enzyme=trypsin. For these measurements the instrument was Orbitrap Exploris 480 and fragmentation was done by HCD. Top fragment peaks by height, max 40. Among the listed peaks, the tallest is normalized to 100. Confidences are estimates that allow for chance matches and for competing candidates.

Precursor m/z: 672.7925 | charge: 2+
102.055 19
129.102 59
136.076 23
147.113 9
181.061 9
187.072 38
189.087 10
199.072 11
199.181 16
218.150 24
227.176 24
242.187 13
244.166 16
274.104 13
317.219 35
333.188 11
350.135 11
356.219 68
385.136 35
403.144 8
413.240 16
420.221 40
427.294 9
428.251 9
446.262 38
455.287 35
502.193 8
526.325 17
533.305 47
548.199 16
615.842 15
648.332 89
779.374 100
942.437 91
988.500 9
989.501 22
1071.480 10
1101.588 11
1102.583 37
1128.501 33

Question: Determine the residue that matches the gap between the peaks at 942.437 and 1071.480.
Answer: A difference of 129.043 is observed; it matches glutamate (E), residue mass 129.043.

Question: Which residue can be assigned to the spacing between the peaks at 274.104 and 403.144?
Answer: The match is glutamate (E): gap 129.040, residue mass 129.043.

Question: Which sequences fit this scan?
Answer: ESGEYMDLSTGR (0.99)

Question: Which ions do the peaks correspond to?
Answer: 102.055 (a1), 136.076 (imm. Y), 187.072 (int GE), 189.087 (a2), 199.072 (b2-H2O), 274.104 (b3), 333.188 (y3), 350.135 (int GEY), 385.136 (b4-H2O), 403.144 (b4), 420.221 (y4), 533.305 (y5), 548.199 (b5-H2O), 648.332 (y6), 779.374 (y7), 942.437 (y8), 1071.480 (y9), 1128.501 (y10)

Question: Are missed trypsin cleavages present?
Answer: No missed cleavages.

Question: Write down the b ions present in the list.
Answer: b3 and b4.

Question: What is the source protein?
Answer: Replication protein A (rpa, Q6LYF9, Methanococcus maripaludis), residues 471 to 482.

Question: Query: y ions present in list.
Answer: y3, y4, y5, y6, y7, y8, y9 and y10.